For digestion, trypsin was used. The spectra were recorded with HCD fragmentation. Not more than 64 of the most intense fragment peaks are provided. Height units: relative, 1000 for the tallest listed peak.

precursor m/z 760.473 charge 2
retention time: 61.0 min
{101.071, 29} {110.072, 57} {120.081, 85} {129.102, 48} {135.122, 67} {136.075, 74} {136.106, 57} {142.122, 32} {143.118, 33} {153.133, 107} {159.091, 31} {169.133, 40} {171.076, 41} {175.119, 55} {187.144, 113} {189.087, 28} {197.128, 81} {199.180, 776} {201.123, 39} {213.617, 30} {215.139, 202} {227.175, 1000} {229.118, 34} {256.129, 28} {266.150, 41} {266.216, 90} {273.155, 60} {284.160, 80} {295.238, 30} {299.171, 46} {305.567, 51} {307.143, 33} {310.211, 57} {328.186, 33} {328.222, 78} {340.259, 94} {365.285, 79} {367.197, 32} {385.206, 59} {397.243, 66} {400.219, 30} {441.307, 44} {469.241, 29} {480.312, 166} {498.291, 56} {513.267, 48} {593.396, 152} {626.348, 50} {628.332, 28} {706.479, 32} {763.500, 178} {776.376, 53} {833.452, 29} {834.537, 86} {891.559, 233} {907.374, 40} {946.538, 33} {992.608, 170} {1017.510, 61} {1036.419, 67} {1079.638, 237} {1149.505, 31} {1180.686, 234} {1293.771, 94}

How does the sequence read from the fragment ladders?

The precursor ion (m/z 760.473, charge 2+) has a neutral mass of 1518.931 Da.

y fragments, read from the C-terminus, starting with one water and one proton (19.018):
y1 153.133: +134.115 = K(+6.02)
y2 266.216: +113.083 = L/I
y3 365.285: +99.069 = V
y4 480.312: +115.027 = D
y5 593.396: +113.084 = L/I
y6 706.479: +113.083 = L/I
y7 763.500: +57.021 = G
y8 834.537: +71.037 = A
y9 891.559: +57.022 = G
y10 992.608: +101.049 = T
y11 1079.638: +87.030 = S
y12 1180.686: +101.048 = T
y13 1293.771: +113.085 = L/I
Delta (MH+ - last y): 226.17 = a gap consistent with L/I + L/I

From the N-terminus, the b series, with one proton (1.007) as its origin:
b2 227.175: +226.168 = a gap consistent with L/I + L/I
b3 340.259: +113.084 = L/I
b4 441.307: +101.048 = T

Together the steps give [226.168]LTSTGAGLLDVLK(+6.02), with each open stretch written as its mass. L is written for L/I.

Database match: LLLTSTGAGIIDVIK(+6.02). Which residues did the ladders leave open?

The gap of 226.168 is LL, calculated 226.168.
The peptide's calculated mass is 1518.933 Da.

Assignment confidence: 0.99
Peak identities:
ion	m/z
y1	153.133
y2	266.216
y3	365.285
y4	480.312
y5	593.396
y6	706.479
y7	763.500
y8	834.537
y9	891.559
y10	992.608
y11	1079.638
y12	1180.686
y13	1293.771
b2	227.175
b3	340.259
b4	441.307
y1-H2O	135.122
y1-NH3	136.106
a2	199.180
TS-H2O internal	171.076
LT-CO internal	187.144
TS internal	189.087
LT-H2O internal	197.128
ID-CO internal	201.123
LT internal	215.139
ID internal	229.118
GAGI internal	299.171
LLT-H2O internal	310.211
IDV internal	328.186
LLT internal	328.222